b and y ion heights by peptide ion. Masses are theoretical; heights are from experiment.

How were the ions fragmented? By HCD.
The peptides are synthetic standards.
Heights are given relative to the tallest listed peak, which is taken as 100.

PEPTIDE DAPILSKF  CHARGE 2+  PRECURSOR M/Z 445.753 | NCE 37
166.086	59	y1+
187.071	28	b2+
284.124	17	b3+
294.181	91	y2+
352.721	50	y6++
381.213	84	y3+
397.208	3	b4+
494.297	100	y4+
607.381	57	y5+
704.434	18	y6+

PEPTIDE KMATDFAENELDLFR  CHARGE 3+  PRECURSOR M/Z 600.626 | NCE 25
175.119	9	y1+
260.143	2	b2+
322.187	17	y2+
331.180	4	b3+
332.195	6	y5++
347.665	4	b6++
383.184	8	b7++
396.716	1	y6++
432.228	4	b4+
435.271	26	y3+
447.705	7	b8++
453.738	8	y7++
504.726	8	b9++
518.259	4	y8++
547.254	18	b5+
550.298	100	y4+
553.777	1	y9++
569.248	30	b10++
663.382	69	y5+
683.303	4	b12++
694.323	34	b6+
765.360	39	b7+
792.425	18	y6+
894.403	28	b8+
906.468	24	y7+
1008.445	11	b9+
1035.510	6	y8+
1137.488	12	b10+

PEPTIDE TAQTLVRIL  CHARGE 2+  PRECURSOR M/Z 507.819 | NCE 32
132.102	4	y1+
173.092	32	b2+
245.186	3	y2+
301.151	9	b3+
307.223	3	y5++
385.730	2	b7++
401.287	30	y3+
402.198	4	b4+
421.777	1	y7++
442.272	1	b8++
500.355	50	y4+
613.440	45	y5+
714.487	100	y6+
770.452	4	b7+
842.546	55	y7+
913.583	5	y8+

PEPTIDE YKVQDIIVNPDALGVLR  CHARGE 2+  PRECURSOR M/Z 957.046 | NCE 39
175.119	56	y1+
288.203	10	y2+
292.166	31	b2+
391.234	26	b3+
444.293	8	y4+
557.377	8	y5+
628.414	100	y6+
634.320	7	b5+
747.404	9	b6+
840.494	41	y8+
954.537	27	y9+
1053.605	50	y10+
1166.689	78	y11+
1279.773	33	y12+
1394.800	20	y13+
1522.859	24	y14+
1621.927	10	y15+

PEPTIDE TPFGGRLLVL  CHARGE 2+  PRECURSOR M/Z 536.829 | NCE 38
132.102	8	y1+
199.108	13	b2+
231.170	7	y2+
308.664	2	b6++
346.176	2	b3+
365.206	2	b7++
486.305	9	y9++
670.461	6	y6+
727.482	77	y7+
729.404	3	b7+
842.488	6	b8+
874.551	100	y8+
941.557	1	b9+
971.604	12	y9+

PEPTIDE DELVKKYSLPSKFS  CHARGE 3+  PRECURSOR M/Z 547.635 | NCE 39
106.050	8	y1+
245.077	100	b2+
253.118	15	y2+
283.153	26	y5++
358.161	33	b3+
381.213	19	y3+
457.229	5	b4+
468.245	15	y4+
565.298	47	y5+
592.837	2	y10++
642.372	4	y11++
678.382	4	y6+
713.419	3	b6+
765.414	3	y7+
876.483	2	b7+
928.477	3	y8+
963.515	2	b8+
1056.572	2	y9+
1076.599	1	b9+

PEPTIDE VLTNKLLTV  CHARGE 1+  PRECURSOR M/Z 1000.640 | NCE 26
213.160	3	b2+
556.345	27	b5+
573.397	12	y5+
669.429	78	b6+
687.440	8	y6+
782.513	100	b7+
788.488	7	y7+
883.561	50	b8+

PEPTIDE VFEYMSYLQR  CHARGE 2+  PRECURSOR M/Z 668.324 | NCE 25
175.119	9	y1+
247.144	74	b2+
303.178	11	y2+
376.187	40	b3+
399.202	2	y6++
416.262	14	y3+
480.734	2	y7++
539.250	10	b4+
545.255	2	y8++
579.325	19	y4+
618.790	10	y9++
666.357	66	y5+
670.291	5	b5+
757.323	1	b6+
797.397	62	y6+
960.461	81	y7+
1089.503	100	y8+
1236.572	10	y9+

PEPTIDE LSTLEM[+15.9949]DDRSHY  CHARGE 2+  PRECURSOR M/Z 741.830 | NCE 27
201.123	25	b2+
302.171	33	b3+
319.140	38	y2+
534.706	25	y8++
562.273	31	y4+
591.248	44	y9++
641.772	89	y10++
651.293	100	b11++
677.300	25	y5+
685.288	89	y11++
691.333	18	b6+
792.327	31	y6+
939.362	46	y7+
1068.405	87	y8+
1164.520	16	b10+
1181.489	31	y9+

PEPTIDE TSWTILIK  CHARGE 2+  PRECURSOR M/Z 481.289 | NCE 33
147.113	54	y1+
189.087	55	b2+
260.197	42	y2+
373.281	36	y3+
375.166	7	b3+
387.250	5	y6++
486.365	26	y4+
587.413	100	y5+
773.492	99	y6+
860.524	37	y7+